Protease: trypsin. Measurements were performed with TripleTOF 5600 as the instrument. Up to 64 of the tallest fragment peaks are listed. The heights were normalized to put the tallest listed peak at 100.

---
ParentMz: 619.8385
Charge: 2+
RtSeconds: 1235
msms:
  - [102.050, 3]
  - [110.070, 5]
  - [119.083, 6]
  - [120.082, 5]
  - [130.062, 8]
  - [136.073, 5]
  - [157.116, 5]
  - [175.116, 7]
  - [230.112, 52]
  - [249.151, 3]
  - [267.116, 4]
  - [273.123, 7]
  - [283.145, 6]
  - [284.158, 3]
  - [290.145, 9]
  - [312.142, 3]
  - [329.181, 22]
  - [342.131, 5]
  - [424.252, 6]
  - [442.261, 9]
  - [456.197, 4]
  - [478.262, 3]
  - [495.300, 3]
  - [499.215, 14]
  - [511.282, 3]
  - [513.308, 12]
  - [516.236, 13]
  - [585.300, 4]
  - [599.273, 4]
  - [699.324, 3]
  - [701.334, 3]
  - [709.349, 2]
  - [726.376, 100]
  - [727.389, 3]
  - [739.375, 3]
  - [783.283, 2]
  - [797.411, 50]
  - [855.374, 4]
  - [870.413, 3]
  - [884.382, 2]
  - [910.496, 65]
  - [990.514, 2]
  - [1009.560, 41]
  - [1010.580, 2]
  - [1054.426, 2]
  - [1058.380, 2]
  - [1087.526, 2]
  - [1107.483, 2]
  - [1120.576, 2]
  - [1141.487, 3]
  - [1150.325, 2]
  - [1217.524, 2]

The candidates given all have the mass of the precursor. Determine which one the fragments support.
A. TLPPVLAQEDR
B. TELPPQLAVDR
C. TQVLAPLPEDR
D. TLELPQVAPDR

The answer is C.

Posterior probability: 99%
Peak assignments: {"y6": 726.376, "y8": 910.496, "b2": 230.112, "y7": 797.411, "y9": 1009.560, "b3": 329.181, "y4-NH3": 499.215, "y4": 516.236, "b5": 513.308, "b4": 442.261, "y2": 290.145, "y1": 175.116, "b4-H2O": 424.252, "y6-NH3": 709.349}